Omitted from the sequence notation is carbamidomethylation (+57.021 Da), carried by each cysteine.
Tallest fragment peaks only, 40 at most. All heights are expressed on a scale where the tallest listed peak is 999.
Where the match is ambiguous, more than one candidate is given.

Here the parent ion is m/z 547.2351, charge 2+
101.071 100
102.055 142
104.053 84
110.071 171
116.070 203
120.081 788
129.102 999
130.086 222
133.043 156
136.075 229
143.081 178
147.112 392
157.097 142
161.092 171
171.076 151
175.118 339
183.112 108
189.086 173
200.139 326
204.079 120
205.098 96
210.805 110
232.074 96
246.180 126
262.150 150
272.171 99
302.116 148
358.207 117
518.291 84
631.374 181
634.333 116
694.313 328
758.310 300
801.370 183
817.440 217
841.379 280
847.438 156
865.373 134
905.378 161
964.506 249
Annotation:
imm F	120.08
y1	175.12
y6-64	694.31
y6	758.31
y7-64	841.38
imm Y	136.08
b2	189.09
a2	161.09
y7	905.38
b2-18	171.08
imm M	104.05
Candidate peptides:
* STFGTM(+15.99)YDR (good)
Modified residues: oxidation on M6
Formula: C46H68N12O17S
Calculated monoisotopic mass: 1092.4546 Da
Bonds covered: 3 of 8
Protein: Nascent polypeptide-associated complex subunit alpha, muscle-specific form-like isoform X1 (LOC116289450, A0A6P8H9N4)
Measured neutral mass: 1092.456 Da
Order not shown by the fragments: S1-T2, G4-D8

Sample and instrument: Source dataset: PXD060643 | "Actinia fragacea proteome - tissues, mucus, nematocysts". The material is from Actinia fragacea. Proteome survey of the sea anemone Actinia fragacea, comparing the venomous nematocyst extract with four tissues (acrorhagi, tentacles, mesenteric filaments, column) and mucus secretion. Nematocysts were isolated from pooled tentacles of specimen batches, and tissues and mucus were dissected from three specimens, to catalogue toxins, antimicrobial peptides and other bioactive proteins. The proteins had been digested by trypsin. Mass spectrometer: Q Exactive HF.